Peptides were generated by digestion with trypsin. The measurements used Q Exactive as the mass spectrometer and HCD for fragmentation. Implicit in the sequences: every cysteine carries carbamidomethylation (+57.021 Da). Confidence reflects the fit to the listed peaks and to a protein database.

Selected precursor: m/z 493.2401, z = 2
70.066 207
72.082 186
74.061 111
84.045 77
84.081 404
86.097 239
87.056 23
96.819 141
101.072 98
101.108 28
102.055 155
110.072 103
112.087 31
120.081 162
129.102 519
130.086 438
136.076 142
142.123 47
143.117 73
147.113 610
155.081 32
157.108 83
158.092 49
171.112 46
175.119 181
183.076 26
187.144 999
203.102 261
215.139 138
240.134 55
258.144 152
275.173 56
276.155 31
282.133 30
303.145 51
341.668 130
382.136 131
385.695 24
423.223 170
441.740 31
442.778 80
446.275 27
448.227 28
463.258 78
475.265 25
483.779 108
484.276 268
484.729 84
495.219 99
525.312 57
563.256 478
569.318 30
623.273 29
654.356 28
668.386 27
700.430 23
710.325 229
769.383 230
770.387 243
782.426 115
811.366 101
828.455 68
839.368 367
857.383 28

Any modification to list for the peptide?
None.

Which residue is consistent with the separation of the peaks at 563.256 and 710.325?
It works out to 147.069, which fits phenylalanine (F) (residue mass 147.068).

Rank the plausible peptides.
YRQDFEK (95%)

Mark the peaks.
[(84.05, "imm E-H2O"), (84.08, "imm K-NH3"), (101.07, "imm Q"), (101.11, "imm K"), (102.06, "imm E"), (112.09, "imm R-NH3"), (120.08, "imm F"), (129.10, "y1-H2O"), (130.09, "y1-NH3"), (136.08, "imm Y"), (147.11, "y1"), (258.14, "y2-H2O"), (276.16, "y2"), (282.13, "b4²⁺"), (303.15, "b2-NH3"), (423.22, "y3"), (448.23, "b3"), (484.73, "prec-NH3²⁺"), (563.26, "b4"), (710.33, "b5"), (839.37, "b6")]

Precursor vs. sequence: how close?
Referenced to the computed m/z of 493.2405, the error is -0.9 ppm.